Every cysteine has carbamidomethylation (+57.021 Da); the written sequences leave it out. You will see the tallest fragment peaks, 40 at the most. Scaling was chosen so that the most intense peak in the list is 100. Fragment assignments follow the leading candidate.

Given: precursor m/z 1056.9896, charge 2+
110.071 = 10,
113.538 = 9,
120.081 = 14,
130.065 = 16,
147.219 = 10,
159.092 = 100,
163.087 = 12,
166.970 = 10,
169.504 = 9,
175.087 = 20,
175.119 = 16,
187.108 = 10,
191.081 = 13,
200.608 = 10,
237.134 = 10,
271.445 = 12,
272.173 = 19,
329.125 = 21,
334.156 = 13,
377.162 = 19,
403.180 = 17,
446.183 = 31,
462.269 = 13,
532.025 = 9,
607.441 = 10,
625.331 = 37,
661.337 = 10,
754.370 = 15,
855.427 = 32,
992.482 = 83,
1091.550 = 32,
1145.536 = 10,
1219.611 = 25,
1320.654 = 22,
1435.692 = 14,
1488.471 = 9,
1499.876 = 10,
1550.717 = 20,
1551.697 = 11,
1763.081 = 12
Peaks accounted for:
* 110.071 = immonium H
* 120.081 = immonium F
* 159.092 = immonium W
* 163.087 = a1+
* 175.119 = y1+
* 187.108 = internal SV
* 191.081 = b1+
* 237.134 = internal VH
* 377.162 = b2+
* 446.183 = b3-H2O+
* 462.269 = y4+
* 625.331 = y5+
* 754.370 = y6+
* 855.427 = y7+
* 992.482 = y8+
* 1091.550 = y9+
* 1219.611 = y10+
* 1320.654 = y11+
* 1435.692 = y12+
* 1550.717 = y13+
Peptide call: (+43.01)-FWSVDDTQVHTEYSSLR [99%]
PTMs: carbamylation on the N-terminus
Error: +4.6 ppm
Share of listed intensity explained: 68%
Stretches of unproven order: S3-V4, S14-L16

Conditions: The sample was obtained from Homo sapiens. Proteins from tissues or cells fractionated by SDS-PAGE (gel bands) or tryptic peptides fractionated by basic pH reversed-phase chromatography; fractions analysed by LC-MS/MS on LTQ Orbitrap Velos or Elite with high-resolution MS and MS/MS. Sample conditions: clinical group: histologically normal; time: adult; material: kidney; extract: basic reversed-phase peptide fractionation; method: basic reversed-phase fractionation, LTQ Orbitrap Velos; fraction: 23. Digestion was done with trypsin. The technique used to fragment the peptides was HCD.